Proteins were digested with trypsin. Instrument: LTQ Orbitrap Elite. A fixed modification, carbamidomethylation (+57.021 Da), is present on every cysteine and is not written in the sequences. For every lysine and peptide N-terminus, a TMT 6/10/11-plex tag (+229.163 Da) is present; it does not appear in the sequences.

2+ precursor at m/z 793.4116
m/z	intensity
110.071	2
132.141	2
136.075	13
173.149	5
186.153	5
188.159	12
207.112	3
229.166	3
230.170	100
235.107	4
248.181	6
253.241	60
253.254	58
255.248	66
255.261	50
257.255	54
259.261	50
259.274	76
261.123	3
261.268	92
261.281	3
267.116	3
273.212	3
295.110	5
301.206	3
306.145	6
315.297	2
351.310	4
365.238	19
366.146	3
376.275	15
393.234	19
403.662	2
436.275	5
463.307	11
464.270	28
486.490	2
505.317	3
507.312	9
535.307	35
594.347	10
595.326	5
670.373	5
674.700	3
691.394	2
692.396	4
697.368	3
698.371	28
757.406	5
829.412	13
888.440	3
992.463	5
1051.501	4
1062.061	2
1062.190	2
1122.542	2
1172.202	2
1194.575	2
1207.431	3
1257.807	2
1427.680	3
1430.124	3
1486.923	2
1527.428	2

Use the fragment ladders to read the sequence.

With m/z 793.4116 and charge 2+, the precursor has a neutral mass of 1584.809 Da.

Reading the y ions from the C-terminus, with water plus a proton (19.018) as the start:
y1 376.275: +357.257 = K(+229.16)
y2 463.307: +87.032 = S
y3 594.347: +131.040 = M
y4 757.406: +163.059 = Y
y? 1122.542: +365.136 = a gap (residues unknown)
From the last y ion up to MH+: 463.27 = a gap (could be A + Y, or F + S, or H + P, after taking off the terminal +229.16, in either order)

Stepping through the b ions from the N-terminus, beginning from a proton (1.007):
b1 393.234: +392.227 = Y with the terminal +229.16
b2 464.270: +71.036 = A
b3 535.307: +71.037 = A
b4 698.371: +163.064 = Y
b5 829.412: +131.041 = M

So the match is YAAYMYMSK, and its mass works out to 1584.809 Da.

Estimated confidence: 0.99
Fragment assignments:
mz,ion
376.275,y1
463.307,y2
594.347,y3
757.406,y4
1122.542,y7
393.234,b1
464.270,b2
535.307,b3
698.371,b4
829.412,b5
365.238,a1
436.275,a2
507.312,a3
670.373,a4
306.145,int AAY
366.146,int AYM
136.075,imm. Y
230.170,whole tag